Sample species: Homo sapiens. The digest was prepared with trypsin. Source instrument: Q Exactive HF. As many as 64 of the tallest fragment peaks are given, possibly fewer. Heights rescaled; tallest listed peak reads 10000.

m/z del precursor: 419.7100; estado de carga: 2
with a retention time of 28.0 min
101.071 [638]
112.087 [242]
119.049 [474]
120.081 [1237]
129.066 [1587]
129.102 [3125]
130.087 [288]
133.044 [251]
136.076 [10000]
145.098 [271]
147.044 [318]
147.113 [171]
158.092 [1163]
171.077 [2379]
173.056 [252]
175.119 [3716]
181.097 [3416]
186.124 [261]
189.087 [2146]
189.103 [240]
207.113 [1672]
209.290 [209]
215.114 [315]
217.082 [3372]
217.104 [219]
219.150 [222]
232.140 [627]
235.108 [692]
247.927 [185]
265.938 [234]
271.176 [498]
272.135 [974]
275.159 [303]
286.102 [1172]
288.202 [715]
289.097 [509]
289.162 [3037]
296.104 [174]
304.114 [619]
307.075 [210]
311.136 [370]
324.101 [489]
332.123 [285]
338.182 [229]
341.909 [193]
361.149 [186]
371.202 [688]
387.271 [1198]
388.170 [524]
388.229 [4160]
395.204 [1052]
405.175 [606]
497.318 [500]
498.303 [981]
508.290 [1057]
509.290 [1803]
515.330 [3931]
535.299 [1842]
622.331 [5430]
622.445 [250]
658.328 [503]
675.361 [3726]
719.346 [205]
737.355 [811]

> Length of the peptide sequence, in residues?
Its length is 8 residues.

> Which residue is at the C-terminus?
Arginine, written R.

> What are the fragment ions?
175.119 is y1 +R, 232.140 is y2 +G, 289.162 is y3 +G, 388.229 is y4 +V, 535.299 is y5 +F, 622.331 is y6 +S, 737.355 is y7 +D, 217.082 is b2 +TD, 304.114 is b3 +S, 158.092 is y1-NH3, 215.114 is y2-NH3, 272.135 is y3-NH3, 371.202 is y4-NH3, 719.346 is y7-H2O, 286.102 is b3-H2O, 189.087 is a2, 112.087 is imm. R-NH3, 120.081 is imm. F

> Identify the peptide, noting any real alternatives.
TDSFVGGR
Conf.: 90%